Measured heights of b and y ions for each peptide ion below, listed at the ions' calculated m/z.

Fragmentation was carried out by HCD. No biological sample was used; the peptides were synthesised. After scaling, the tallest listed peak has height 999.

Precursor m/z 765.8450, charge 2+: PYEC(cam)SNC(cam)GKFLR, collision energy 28
* 1433.630, 230 (y11)
* 1356.571, 160 (b11)
* 1270.567, 879 (y10)
* 1243.487, 60 (b10)
* 1141.524, 819 (y9)
* 1096.419, 180 (b9)
* 981.493, 549 (y8)
* 911.302, 40 (b7)
* 894.461, 270 (y7)
* 780.419, 220 (y6)
* 751.272, 70 (b6)
* 717.319, 999 (y11^2)
* 637.229, 50 (b5)
* 635.787, 899 (y10^2)
* 620.388, 210 (y5)
* 571.266, 300 (y9^2)
* 563.366, 30 (y4)
* 550.197, 170 (b4)
* 435.271, 330 (y3)
* 390.166, 549 (b3)
* 288.203, 120 (y2)
* 261.123, 559 (b2)
* 175.119, 240 (y1)

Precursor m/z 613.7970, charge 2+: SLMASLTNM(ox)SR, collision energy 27
* 1026.471, 480 (y9)
* 965.443, 10 (b9)
* 895.430, 839 (y8)
* 824.393, 999 (y7)
* 737.361, 390 (y6)
* 704.365, 20 (b7)
* 624.277, 749 (y5)
* 603.317, 20 (b6)
* 570.281, 20 (y10^2)
* 523.229, 230 (y4)
* 513.739, 270 (y9^2)
* 490.233, 80 (b5)
* 448.219, 30 (y8^2)
* 412.700, 40 (y7^2)
* 409.186, 50 (y3)
* 403.201, 180 (b4)
* 369.184, 20 (y6^2)
* 332.164, 430 (b3)
* 262.151, 70 (y2)
* 201.123, 699 (b2)
* 175.119, 30 (y1)

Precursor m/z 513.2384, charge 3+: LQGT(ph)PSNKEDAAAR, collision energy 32
* 1058.522, 100 (y10)
* 961.470, 130 (y9)
* 874.438, 90 (y8)
* 760.395, 110 (y7)
* 648.783, 160 (y12^2)
* 632.300, 340 (y6)
* 529.765, 999 (y10^2)
* 503.257, 250 (y5)
* 481.239, 80 (y9^2)
* 437.723, 70 (y8^2)
* 388.230, 260 (y4)
* 380.701, 40 (y7^2)
* 317.193, 70 (y3)
* 246.156, 30 (y2)
* 242.150, 230 (b2)
* 175.119, 110 (y1)

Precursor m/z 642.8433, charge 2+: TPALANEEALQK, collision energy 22
* 1183.632, 10 (y11)
* 1138.574, 80 (b11)
* 1086.579, 240 (y10)
* 1015.542, 250 (y9)
* 1010.515, 80 (b10)
* 902.458, 739 (y8)
* 897.431, 80 (b9)
* 831.421, 420 (y7)
* 826.394, 70 (b8)
* 717.378, 120 (y6)
* 697.352, 70 (b7)
* 592.320, 999 (y11^2)
* 588.335, 160 (y5)
* 568.309, 80 (b6)
* 543.793, 290 (y10^2)
* 508.275, 30 (y9^2)
* 459.293, 180 (y4)
* 454.266, 350 (b5)
* 451.733, 20 (y8^2)
* 388.255, 130 (y3)
* 383.229, 699 (b4)
* 275.171, 210 (y2)
* 270.145, 659 (b3)
* 199.108, 360 (b2)
* 147.113, 230 (y1)

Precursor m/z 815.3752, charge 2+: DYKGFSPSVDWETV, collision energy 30
* 1411.616, 90 (b12)
* 1351.653, 10 (y12)
* 1282.574, 120 (b11)
* 1096.495, 490 (b10)
* 1019.468, 40 (y9)
* 981.468, 210 (b9)
* 932.436, 160 (y8)
* 882.399, 60 (b8)
* 795.367, 30 (b7)
* 756.836, 60 (b13^2)
* 748.351, 20 (y6)
* 706.312, 60 (b12^2)
* 698.314, 410 (b6)
* 649.283, 20 (y5)
* 641.791, 60 (b11^2)
* 611.282, 320 (b5)
* 548.751, 50 (b10^2)
* 534.256, 40 (y4)
* 464.214, 120 (b4)
* 407.193, 50 (b3)
* 348.177, 80 (y3)
* 279.098, 40 (b2)
* 219.134, 999 (y2)
* 118.086, 160 (y1)

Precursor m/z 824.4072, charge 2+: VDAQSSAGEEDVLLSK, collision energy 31
* 1433.712, 50 (y14)
* 1362.675, 50 (y13)
* 1301.586, 20 (b13)
* 1234.616, 929 (y12)
* 1188.501, 20 (b12)
* 1147.584, 669 (y11)
* 1089.433, 40 (b11)
* 1060.552, 569 (y10)
* 989.515, 999 (y9)
* 932.494, 150 (y8)
* 803.451, 220 (y7)
* 717.360, 40 (y14^2)
* 716.321, 50 (b8)
* 681.841, 20 (y13^2)
* 674.408, 120 (y6)
* 659.299, 60 (b7)
* 588.262, 50 (b6)
* 559.381, 190 (y5)
* 501.230, 100 (b5)
* 460.313, 360 (y4)
* 414.198, 210 (b4)
* 347.229, 370 (y3)
* 286.140, 330 (b3)
* 234.145, 539 (y2)
* 215.103, 619 (b2)
* 147.113, 150 (y1)

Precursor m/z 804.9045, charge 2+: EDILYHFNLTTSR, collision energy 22
* 1251.648, 95 (y10)
* 1145.563, 71 (b9)
* 1138.564, 357 (y9)
* 975.501, 761 (y8)
* 918.436, 143 (b7)
* 838.442, 476 (y7)
* 771.367, 309 (b6)
* 740.383, 119 (y12^2)
* 691.373, 238 (y6)
* 682.870, 999 (y11^2)
* 634.308, 214 (b5)
* 626.328, 357 (y10^2)
* 577.330, 48 (y5)
* 569.786, 285 (y9^2)
* 488.254, 143 (y8^2)
* 471.245, 285 (b4)
* 464.246, 119 (y4)
* 363.199, 48 (y3)
* 358.161, 333 (b3)
* 262.151, 48 (y2)
* 245.077, 95 (b2)
* 175.119, 48 (y1)

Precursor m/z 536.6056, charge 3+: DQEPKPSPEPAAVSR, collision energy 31
* 1010.527, 190 (y10)
* 1008.463, 120 (b9)
* 913.474, 20 (y9)
* 826.442, 70 (y8)
* 782.368, 100 (b7)
* 729.389, 50 (y7)
* 695.336, 10 (b6)
* 682.862, 30 (y13^2)
* 618.341, 110 (y12^2)
* 600.346, 999 (y6)
* 569.814, 60 (y11^2)
* 505.767, 50 (y10^2)
* 504.735, 10 (b9^2)
* 503.294, 270 (y5)
* 440.214, 20 (b8^2)
* 432.257, 260 (y4)
* 413.725, 70 (y8^2)
* 373.135, 120 (b3)
* 361.219, 60 (y3)
* 300.677, 589 (y6^2)
* 262.151, 30 (y2)
* 244.093, 370 (b2)
* 175.119, 30 (y1)

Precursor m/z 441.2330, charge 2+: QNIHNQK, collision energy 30
* 753.400, 240 (y6)
* 735.353, 110 (b6)
* 639.357, 320 (y5)
* 607.295, 210 (b5)
* 526.273, 999 (y4)
* 493.252, 90 (b4)
* 389.214, 679 (y3)
* 377.204, 40 (y6^2)
* 368.180, 40 (b6^2)
* 356.193, 599 (b3)
* 320.182, 50 (y5^2)
* 275.171, 130 (y2)
* 263.640, 230 (y4^2)
* 243.109, 400 (b2)
* 147.113, 619 (y1)

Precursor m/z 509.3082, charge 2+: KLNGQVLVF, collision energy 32
* 852.530, 220 (b8)
* 753.462, 789 (b7)
* 640.378, 999 (b6)
* 541.309, 230 (b5)
* 320.692, 60 (b6^2)
* 271.158, 60 (b5^2)
* 265.155, 240 (y2)
* 166.086, 699 (y1)

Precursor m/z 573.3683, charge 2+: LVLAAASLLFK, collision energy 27
* 1032.645, 50 (y10)
* 933.577, 999 (y9)
* 820.493, 539 (y8)
* 749.456, 509 (y7)
* 678.419, 200 (y6)
* 607.381, 90 (y5)
* 539.355, 10 (b6)
* 520.349, 20 (y4)
* 468.318, 20 (b5)
* 467.292, 100 (y9^2)
* 407.265, 40 (y3)
* 397.281, 60 (b4)
* 326.244, 170 (b3)
* 294.181, 50 (y2)
* 213.160, 659 (b2)
* 147.113, 20 (y1)

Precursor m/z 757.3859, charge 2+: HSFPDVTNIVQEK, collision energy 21
* 1376.706, 240 (y12)
* 1367.659, 70 (b12)
* 1289.674, 689 (y11)
* 1238.616, 80 (b11)
* 1142.605, 959 (y10)
* 1110.558, 120 (b10)
* 1045.552, 30 (y9)
* 1011.489, 100 (b9)
* 930.525, 120 (y8)
* 898.405, 30 (b8)
* 831.457, 120 (y7)
* 784.362, 20 (b7)
* 730.409, 30 (y6)
* 688.856, 80 (y12^2)
* 684.333, 50 (b12^2)
* 683.315, 70 (b6)
* 645.340, 240 (y11^2)
* 616.366, 20 (y5)
* 584.246, 130 (b5)
* 571.806, 140 (y10^2)
* 555.783, 30 (b10^2)
* 506.248, 40 (b9^2)
* 503.282, 110 (y4)
* 404.214, 130 (y3)
* 372.167, 809 (b3)
* 342.161, 30 (b6^2)
* 276.155, 80 (y2)
* 225.098, 999 (b2)
* 147.113, 60 (y1)

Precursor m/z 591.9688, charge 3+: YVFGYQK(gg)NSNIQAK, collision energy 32
* 1144.607, 110 (y9)
* 1016.548, 589 (y8)
* 805.918, 50 (y13^2)
* 774.410, 999 (y7)
* 756.384, 669 (y12^2)
* 682.849, 180 (y11^2)
* 660.367, 579 (y6)
* 654.339, 300 (y10^2)
* 630.292, 60 (b5)
* 573.336, 310 (y5)
* 572.807, 130 (y9^2)
* 508.778, 110 (y8^2)
* 467.229, 90 (b4)
* 459.293, 240 (y4)
* 346.208, 529 (y3)
* 263.139, 749 (b2)
* 218.150, 629 (y2)
* 147.113, 300 (y1)

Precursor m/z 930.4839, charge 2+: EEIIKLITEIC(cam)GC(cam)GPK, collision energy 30
* 1375.707, 549 (y12)
* 1247.612, 929 (y11)
* 1134.528, 999 (y10)
* 1069.614, 40 (b9)
* 1021.444, 959 (y9)
* 920.396, 230 (y8)
* 839.524, 220 (b7)
* 801.441, 40 (y14^2)
* 791.354, 230 (y7)
* 744.899, 290 (y13^2)
* 726.440, 410 (b6)
* 688.357, 470 (y12^2)
* 678.270, 190 (y6)
* 613.356, 60 (b5)
* 518.239, 140 (y5)
* 485.261, 250 (b4)
* 461.218, 30 (y4)
* 372.177, 689 (b3)
* 301.187, 70 (y3)
* 259.092, 380 (b2)
* 244.166, 40 (y2)